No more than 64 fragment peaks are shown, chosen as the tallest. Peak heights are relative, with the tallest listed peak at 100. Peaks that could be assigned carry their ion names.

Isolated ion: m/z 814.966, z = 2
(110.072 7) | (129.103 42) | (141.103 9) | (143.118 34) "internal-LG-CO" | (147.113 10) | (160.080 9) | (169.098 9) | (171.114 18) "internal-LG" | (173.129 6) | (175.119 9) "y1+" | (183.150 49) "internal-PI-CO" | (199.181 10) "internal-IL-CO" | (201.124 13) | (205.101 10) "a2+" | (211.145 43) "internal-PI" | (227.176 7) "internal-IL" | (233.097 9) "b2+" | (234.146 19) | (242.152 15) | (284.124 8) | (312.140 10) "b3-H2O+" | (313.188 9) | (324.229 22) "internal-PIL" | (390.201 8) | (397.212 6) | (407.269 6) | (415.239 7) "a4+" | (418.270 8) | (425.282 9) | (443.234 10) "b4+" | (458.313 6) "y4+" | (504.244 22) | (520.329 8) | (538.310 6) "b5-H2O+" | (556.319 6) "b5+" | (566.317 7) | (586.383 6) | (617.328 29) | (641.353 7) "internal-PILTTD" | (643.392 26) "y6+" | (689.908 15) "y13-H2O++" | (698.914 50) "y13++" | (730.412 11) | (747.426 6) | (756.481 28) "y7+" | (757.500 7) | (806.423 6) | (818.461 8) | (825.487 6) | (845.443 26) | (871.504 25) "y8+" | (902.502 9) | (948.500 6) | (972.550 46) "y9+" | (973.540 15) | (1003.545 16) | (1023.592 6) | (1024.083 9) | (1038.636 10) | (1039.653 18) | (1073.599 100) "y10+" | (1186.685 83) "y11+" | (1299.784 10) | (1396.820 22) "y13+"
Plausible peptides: {"MTPILTTDLGQGILR": "90%"}
Elemental formula: C71H125N19O22S; Cleavages seen: 9 of 14; Measured neutral mass: 1627.917 Da; Order taken from the database: M1-T2, P3-I4, G10-Q11, G12-L14

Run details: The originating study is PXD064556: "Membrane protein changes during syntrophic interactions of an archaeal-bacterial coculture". Species in the dataset: Nitratidesulfovibrio vulgaris str. Hildenborough and Methanococcus maripaludis S2. Conditions of this sample: material: whole cells; medium: CCMA medium, anaerobic, 37 °C; time: stationary phase. Protein digestion was performed with trypsin. Instrument: Orbitrap Exploris 480 (fragmentation by HCD).